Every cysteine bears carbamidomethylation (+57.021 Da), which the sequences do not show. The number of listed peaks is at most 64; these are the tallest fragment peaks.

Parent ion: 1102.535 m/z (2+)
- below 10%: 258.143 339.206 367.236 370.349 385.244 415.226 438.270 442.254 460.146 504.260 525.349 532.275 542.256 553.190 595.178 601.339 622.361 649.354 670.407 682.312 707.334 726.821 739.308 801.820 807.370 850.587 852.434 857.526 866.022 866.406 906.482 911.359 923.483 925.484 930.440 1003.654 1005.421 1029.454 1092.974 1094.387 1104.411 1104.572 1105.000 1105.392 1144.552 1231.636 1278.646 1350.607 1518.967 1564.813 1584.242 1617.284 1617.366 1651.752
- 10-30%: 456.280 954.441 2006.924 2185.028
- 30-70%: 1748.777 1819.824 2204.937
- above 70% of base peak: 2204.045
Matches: {"VVVSAPSPDAPMFVM(ox)GVNQDK": "85%", "VVVSAPSPDAPM(ox)FVMGVNQDK": "5%"}
Mods: oxidation on M15; Matched intensity: 26%; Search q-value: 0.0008; Neutral mass: 2203.055 Da
Peaks accounted for for the leading candidate: 1748.777 = y16, 1819.824 = y17, 456.280 = b5, 923.483 = b10, 258.143 = internal-VSA, 367.236 = b4-H2O, 866.406 = y16-NH3^2+, 438.270 = b5-H2O, 807.370 = y7, 385.244 = b4, 852.434 = b9, 1651.752 = y15, 622.361 = b7-H2O

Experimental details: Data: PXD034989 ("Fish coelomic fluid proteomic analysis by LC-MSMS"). The digesting enzyme was trypsin. The experiment used timsTOF Pro as its mass spectrometer.